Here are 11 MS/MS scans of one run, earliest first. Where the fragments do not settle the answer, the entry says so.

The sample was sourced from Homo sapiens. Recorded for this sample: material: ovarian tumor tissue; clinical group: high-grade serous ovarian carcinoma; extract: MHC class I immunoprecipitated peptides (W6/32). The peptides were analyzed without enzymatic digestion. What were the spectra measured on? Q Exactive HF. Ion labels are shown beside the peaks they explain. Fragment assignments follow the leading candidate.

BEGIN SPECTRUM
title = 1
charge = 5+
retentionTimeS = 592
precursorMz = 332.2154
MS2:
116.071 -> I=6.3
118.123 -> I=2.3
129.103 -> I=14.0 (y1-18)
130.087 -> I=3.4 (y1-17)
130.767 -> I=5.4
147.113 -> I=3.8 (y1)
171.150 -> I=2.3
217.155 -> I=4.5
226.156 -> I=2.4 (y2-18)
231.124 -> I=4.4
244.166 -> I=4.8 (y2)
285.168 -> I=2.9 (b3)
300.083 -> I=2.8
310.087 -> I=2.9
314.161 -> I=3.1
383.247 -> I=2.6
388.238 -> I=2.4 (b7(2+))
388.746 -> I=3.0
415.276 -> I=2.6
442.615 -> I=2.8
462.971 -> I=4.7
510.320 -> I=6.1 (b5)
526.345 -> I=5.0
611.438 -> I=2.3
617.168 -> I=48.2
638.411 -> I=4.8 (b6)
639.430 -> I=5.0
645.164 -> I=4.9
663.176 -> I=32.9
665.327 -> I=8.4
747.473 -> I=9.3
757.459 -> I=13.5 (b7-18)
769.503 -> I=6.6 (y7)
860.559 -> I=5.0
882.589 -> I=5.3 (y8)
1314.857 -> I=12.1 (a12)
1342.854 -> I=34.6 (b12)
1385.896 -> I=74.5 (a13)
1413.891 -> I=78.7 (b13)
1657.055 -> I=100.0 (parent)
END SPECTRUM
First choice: ARGPKKHLKRVAAPK
Assignment confidence: 98%
Alternatives: none

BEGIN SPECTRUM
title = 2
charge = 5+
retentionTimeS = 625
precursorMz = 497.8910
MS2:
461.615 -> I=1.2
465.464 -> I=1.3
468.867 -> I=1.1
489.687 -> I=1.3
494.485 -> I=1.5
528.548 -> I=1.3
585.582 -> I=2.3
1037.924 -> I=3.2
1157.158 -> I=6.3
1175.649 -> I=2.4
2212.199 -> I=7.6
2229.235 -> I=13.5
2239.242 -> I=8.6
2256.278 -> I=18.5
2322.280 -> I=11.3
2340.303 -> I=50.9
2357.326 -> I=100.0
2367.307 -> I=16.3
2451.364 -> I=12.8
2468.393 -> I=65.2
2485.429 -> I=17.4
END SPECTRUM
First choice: no confident match

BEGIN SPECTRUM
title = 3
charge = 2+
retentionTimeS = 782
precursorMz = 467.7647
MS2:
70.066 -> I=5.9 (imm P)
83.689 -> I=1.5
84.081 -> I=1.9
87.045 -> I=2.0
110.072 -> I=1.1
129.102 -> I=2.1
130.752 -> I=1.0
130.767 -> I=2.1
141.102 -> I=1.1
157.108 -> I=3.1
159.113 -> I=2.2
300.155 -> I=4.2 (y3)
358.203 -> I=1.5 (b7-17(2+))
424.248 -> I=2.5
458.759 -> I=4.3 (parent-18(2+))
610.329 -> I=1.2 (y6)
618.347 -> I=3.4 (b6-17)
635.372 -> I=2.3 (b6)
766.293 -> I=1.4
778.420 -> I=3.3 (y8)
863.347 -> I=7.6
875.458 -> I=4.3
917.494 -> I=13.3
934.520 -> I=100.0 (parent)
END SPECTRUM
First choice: RPAPGRPPS
Assignment confidence: 85%
Alternatives: something unlisted (15%)

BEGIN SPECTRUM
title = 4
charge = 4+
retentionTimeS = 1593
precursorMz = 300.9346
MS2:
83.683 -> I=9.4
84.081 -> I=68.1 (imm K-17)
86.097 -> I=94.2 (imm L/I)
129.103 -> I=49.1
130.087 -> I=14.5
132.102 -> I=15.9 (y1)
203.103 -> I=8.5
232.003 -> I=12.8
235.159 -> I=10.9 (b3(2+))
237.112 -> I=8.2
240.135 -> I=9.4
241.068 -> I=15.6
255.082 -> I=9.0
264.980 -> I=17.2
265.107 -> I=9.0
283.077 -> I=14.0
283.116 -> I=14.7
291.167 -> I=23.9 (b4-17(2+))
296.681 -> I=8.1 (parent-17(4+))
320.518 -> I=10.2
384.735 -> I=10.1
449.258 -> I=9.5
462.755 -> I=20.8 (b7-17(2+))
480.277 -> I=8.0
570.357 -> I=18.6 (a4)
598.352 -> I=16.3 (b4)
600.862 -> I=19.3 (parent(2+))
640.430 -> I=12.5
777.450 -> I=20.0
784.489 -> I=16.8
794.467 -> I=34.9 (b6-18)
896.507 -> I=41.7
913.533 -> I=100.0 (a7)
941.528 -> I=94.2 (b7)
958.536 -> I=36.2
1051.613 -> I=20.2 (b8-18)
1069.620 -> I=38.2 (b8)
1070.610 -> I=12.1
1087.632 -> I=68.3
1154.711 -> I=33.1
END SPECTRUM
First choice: RRRELTEKL
Assignment confidence: 65%
Alternatives: something unlisted (35%)

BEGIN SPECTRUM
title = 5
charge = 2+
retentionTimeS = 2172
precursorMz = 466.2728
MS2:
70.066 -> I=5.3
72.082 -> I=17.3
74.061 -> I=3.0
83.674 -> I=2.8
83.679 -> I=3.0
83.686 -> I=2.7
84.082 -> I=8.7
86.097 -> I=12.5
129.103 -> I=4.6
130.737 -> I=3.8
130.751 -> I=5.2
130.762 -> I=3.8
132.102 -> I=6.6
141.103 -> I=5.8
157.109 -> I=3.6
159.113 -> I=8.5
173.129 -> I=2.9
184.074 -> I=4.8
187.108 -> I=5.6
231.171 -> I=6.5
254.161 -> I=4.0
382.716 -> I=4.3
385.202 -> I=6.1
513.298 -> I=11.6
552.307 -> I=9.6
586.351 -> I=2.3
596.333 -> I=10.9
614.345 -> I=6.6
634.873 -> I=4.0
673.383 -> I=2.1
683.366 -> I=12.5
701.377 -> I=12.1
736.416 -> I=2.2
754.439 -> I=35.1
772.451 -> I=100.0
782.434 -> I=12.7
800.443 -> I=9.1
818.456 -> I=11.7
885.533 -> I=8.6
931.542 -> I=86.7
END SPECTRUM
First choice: no reliable match

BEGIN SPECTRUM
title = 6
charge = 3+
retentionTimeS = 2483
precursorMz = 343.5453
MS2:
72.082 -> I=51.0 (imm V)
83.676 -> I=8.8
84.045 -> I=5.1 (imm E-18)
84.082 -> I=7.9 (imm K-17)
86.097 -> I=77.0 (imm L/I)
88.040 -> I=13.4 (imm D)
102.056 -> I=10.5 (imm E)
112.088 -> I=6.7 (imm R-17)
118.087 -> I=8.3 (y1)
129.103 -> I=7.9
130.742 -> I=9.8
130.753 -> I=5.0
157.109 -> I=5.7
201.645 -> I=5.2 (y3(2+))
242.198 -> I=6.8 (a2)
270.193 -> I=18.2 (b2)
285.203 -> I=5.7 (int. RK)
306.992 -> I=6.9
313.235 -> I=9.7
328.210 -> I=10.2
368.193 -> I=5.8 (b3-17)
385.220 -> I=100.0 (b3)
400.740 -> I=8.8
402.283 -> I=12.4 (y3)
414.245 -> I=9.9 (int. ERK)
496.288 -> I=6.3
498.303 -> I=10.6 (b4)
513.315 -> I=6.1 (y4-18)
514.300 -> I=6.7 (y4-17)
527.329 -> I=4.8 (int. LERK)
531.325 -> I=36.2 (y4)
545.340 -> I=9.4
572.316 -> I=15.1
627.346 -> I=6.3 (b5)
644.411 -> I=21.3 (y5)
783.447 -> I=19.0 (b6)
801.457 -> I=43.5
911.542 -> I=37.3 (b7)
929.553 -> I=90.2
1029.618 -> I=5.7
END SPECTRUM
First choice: RLDLERKV
Assignment confidence: 95%
Alternatives: none

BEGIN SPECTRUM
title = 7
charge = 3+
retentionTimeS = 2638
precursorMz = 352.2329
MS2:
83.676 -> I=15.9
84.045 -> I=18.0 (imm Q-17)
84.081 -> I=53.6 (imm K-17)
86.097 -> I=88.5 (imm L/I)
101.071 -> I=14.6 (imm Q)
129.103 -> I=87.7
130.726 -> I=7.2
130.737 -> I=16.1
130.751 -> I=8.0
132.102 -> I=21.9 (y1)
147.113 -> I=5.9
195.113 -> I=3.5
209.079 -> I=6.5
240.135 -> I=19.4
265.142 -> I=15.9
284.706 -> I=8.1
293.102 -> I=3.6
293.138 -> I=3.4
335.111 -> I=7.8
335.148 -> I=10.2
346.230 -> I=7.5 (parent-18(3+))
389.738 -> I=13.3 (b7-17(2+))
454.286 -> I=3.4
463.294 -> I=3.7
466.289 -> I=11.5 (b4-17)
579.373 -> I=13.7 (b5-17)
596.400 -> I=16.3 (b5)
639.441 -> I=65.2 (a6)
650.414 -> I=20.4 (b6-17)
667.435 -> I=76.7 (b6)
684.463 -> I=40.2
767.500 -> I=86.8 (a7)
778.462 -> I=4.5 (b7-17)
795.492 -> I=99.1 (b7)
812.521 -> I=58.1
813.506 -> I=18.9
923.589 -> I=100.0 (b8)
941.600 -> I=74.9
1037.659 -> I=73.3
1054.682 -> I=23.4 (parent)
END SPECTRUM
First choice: RRLGLAQKL
Assignment confidence: 85%
Alternatives: something unlisted (15%)

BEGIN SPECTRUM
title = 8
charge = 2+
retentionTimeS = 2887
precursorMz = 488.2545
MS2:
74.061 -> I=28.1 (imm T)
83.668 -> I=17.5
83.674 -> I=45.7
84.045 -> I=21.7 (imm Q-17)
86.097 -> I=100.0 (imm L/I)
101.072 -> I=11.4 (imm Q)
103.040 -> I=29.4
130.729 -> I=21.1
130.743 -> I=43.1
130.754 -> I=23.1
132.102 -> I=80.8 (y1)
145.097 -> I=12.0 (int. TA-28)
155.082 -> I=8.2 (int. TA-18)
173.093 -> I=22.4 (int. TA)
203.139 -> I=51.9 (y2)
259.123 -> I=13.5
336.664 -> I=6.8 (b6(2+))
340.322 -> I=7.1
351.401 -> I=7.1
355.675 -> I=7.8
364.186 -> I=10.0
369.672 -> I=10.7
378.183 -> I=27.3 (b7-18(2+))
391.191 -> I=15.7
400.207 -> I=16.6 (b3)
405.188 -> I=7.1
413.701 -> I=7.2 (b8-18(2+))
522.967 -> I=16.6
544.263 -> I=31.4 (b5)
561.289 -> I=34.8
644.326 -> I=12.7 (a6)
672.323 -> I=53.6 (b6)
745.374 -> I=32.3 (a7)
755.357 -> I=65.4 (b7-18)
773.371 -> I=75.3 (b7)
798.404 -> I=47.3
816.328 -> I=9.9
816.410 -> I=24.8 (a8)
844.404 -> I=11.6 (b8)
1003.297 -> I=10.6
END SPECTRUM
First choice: GRWSGQTAI
Assignment confidence: 90%
Alternatives: none

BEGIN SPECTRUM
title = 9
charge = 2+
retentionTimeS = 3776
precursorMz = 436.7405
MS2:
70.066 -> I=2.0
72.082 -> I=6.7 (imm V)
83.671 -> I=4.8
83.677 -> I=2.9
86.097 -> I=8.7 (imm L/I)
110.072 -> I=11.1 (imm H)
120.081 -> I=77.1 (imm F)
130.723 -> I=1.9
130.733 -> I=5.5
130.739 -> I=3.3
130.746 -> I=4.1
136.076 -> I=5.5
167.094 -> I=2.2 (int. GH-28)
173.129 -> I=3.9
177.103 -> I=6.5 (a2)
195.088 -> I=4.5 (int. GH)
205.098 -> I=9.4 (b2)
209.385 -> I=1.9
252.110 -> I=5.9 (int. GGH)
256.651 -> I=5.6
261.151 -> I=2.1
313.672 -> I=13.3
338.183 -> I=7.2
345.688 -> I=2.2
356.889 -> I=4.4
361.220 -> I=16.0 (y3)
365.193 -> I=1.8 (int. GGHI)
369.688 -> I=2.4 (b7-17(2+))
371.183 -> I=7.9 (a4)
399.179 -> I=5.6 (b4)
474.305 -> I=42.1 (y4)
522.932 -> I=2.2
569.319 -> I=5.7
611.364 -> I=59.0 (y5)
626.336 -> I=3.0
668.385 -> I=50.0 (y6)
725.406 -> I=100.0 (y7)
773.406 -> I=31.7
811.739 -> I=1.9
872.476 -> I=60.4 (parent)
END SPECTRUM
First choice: FGGHIRSV
Assignment confidence: 95%
Alternatives: none

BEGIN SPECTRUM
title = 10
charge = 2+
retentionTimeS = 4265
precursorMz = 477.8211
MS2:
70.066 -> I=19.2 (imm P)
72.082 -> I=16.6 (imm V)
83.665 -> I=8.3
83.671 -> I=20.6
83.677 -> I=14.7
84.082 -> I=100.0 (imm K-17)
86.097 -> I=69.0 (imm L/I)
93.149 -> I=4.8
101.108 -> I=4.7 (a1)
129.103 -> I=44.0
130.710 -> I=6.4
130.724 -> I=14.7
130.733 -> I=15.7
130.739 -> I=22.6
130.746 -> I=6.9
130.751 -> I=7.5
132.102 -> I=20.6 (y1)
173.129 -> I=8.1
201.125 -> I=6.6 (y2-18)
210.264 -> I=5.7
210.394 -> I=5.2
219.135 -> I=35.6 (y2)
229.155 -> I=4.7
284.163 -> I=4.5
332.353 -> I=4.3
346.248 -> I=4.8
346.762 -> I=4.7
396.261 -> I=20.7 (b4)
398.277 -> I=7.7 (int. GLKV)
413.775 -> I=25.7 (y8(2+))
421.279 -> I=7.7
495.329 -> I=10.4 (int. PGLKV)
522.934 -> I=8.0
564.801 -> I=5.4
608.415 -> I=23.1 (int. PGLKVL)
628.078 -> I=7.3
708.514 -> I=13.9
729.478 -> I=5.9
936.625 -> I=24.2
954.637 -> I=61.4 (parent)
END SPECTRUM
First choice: KPGLKVLSI
Assignment confidence: 95%
Alternatives: none

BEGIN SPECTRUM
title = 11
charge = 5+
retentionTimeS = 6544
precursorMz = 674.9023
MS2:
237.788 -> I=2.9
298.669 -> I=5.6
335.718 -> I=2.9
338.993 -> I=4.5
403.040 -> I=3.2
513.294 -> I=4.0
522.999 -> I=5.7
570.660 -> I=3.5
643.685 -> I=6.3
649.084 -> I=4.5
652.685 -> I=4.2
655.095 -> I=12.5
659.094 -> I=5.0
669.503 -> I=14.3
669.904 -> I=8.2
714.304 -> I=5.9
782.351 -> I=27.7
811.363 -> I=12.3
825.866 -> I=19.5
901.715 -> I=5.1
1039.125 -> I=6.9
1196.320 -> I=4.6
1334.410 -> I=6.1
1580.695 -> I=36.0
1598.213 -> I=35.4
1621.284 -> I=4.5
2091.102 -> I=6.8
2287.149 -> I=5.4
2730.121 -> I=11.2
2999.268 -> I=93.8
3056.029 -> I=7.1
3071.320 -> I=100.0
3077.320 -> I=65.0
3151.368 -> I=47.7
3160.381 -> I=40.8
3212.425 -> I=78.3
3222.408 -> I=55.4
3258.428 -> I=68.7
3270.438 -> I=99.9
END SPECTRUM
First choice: none found